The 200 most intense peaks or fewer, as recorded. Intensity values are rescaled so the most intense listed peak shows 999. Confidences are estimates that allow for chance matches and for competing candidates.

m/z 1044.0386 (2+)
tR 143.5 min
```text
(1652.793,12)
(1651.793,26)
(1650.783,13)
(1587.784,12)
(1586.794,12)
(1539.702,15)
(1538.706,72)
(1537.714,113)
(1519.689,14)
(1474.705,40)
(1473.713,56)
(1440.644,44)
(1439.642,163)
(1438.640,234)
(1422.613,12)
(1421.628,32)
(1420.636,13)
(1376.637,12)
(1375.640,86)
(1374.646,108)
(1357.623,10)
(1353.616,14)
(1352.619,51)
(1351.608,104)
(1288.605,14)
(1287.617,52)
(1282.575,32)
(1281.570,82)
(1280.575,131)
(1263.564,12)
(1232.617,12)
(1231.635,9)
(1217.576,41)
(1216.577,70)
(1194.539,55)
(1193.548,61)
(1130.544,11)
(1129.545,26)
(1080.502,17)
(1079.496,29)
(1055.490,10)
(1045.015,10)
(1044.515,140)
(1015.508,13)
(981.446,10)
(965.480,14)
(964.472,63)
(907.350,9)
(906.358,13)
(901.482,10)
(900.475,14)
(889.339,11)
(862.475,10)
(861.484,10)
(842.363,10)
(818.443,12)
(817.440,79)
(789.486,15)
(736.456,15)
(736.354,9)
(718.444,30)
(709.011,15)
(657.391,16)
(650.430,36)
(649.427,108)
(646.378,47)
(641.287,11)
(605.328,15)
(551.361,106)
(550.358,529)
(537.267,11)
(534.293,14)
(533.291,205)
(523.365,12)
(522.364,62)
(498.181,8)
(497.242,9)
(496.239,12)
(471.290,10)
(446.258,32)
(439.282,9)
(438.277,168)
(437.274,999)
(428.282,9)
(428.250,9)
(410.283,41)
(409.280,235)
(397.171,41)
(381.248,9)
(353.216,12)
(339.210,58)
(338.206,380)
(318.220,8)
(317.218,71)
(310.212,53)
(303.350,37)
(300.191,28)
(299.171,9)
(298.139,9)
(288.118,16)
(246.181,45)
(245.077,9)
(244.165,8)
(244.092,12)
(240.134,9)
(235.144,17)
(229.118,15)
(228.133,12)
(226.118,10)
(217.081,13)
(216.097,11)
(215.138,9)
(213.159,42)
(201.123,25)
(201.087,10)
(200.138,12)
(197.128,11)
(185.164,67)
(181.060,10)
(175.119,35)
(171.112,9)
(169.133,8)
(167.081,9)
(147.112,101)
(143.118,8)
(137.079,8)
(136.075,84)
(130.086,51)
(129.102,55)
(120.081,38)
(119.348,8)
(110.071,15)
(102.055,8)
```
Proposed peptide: [Gln->pyro-Glu]-QIIVIVSASNDM[Oxidation]GNISEAVK
Probability correct: 0.99
PTMs: cyclisation to pyroglutamate on the N-terminus and oxidation on M12; Formula: C89H151N23O32S; Monoisotopic mass: 2086.0616 Da; Mass error: +0.5 ppm; Intensity explained: 86%; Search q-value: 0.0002; Precursor neutral mass: 2086.063 Da; Order not shown by the fragments: Q1-I3, G13-N14
Peak annotations:
imm. E	102.055
y1-H2O	129.102
y1-NH3	130.086
AV-CO internal	143.118
y1	147.112
AV internal	171.112
IV-CO internal	185.164
a2	197.128
NI-CO internal	200.138
EA internal	201.087
IS internal	201.123
IV internal	213.159
SE internal	217.081
NI internal	228.133
y2	246.181
SEA internal	288.118
y3-NH3	300.191
a3	310.212
y3	317.218
y3 13C	318.220
b3	338.206
b3 13C	339.210
a4	409.280
a4 13C	410.283
y4-H2O	428.250
b4	437.274
b4 13C	438.277
b4 13C2	439.282
y4	446.258
a5	522.364
a5 13C	523.365
y5	533.291
y5 13C	534.293
b5	550.358
b5 13C	551.361
y6	646.378
b6	649.427
b6 13C	650.430
b7-H2O	718.444
b7	736.456
b8-H2O	789.486
y8	817.440
y8 13C	818.443
y9-CH4SO	900.475
y9-CH4SO 13C	901.482
y9	964.472
y9 13C	965.480
y10-CH4SO	1015.508
y10	1079.496
y10 13C	1080.502
y11-CH4SO	1129.545
y11-CH4SO 13C	1130.544
y11	1193.548
y12-CH4SO	1216.577
y12-CH4SO 13C	1217.576
y12	1280.575
y12 13C	1281.570
y12 13C2	1282.575
y13-CH4SO	1287.617
y13	1351.608
y13 13C	1352.619
y13 13C2	1353.616
y14-CH4SO	1374.646
y14-CH4SO 13C	1375.640
y14-CH4SO 13C2	1376.637
y14-H2O	1420.636
y14-NH3	1421.628
y14	1438.640
y14 13C	1439.642
y14 13C2	1440.644
y15-CH4SO	1473.713
y15-CH4SO 13C	1474.705
y15-H2O	1519.689
y15	1537.714
y15 13C	1538.706
y15 13C2	1539.702
y16-CH4SO	1586.794
y16-CH4SO 13C	1587.784
y16	1650.783
y16 13C	1651.793
y16 13C2	1652.793

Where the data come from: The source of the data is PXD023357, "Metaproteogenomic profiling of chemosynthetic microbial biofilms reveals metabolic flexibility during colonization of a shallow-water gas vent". The proteins were cleaved with trypsin.